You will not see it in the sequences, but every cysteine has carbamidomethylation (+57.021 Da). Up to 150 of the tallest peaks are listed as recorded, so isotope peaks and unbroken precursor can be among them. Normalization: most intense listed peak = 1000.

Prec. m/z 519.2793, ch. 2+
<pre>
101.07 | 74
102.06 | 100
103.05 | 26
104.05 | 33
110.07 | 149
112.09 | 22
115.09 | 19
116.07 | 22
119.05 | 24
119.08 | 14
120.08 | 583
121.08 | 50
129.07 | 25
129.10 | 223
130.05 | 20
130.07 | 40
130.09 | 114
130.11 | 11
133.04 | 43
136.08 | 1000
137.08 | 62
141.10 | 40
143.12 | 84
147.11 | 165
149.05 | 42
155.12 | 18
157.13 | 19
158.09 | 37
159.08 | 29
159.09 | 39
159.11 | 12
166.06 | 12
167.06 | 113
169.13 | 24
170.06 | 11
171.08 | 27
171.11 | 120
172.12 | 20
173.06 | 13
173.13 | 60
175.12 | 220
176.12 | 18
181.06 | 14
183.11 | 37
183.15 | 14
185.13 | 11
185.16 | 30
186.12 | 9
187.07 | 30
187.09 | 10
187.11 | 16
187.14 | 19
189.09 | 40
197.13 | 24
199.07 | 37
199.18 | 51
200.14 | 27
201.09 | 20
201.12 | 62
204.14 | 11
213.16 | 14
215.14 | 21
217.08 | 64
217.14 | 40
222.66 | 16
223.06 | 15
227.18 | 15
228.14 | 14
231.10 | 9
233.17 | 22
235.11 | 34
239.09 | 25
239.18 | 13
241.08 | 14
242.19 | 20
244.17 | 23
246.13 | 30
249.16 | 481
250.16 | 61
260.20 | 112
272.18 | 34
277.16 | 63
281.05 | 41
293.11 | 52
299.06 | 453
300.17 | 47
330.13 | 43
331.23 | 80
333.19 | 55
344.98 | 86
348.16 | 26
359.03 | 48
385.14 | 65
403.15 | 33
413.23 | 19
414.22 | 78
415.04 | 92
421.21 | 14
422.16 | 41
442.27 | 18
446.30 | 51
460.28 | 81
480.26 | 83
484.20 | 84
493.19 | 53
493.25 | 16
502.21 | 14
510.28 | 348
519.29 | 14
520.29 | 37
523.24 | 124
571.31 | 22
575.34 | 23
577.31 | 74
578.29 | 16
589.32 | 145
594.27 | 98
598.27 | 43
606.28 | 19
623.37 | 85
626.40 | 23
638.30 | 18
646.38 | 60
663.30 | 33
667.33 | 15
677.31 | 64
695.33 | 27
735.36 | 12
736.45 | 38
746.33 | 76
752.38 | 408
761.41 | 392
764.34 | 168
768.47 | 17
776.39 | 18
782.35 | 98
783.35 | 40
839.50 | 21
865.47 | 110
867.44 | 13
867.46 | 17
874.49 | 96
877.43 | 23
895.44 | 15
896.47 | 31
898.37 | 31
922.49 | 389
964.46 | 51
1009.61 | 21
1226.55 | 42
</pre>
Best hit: YLDAESVLK
Assignment confidence: secure
Modified residues: none | Elemental formula: C47H76N10O16 | Precursor mass error: -0.0 ppm | Cleavages seen: 7 of 8 | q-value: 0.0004 | Organism: Trypanosoma brucei
Fragment assignments: 147.11 = y(1), 260.20 = y(2), 446.30 = y(4), 575.34 = y(5), 646.38 = y(6), 761.41 = y(7), 874.49 = y(8), 277.16 = b(2), 129.10 = y(1)-18, 130.09 = y(1)-17, 242.19 = y(2)-18, 215.14 = y(4)-17(2+), 249.16 = a(2), 510.28 = precursor-18(2+), 403.15 = int DAES, 102.06 = immonium E, 136.08 = immonium Y, 137.08 = immonium Y 13C, 250.16 = a(2) 13C

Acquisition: The sample was taken from Trypanosoma brucei. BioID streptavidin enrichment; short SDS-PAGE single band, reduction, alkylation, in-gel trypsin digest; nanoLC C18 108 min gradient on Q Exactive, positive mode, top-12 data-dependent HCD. Conditions of this sample: material: cells; time: bloodstream form. Proteolytic enzyme: trypsin. MS/MS acquired on Q Exactive. Note that fragments of known charge are reported as if singly charged.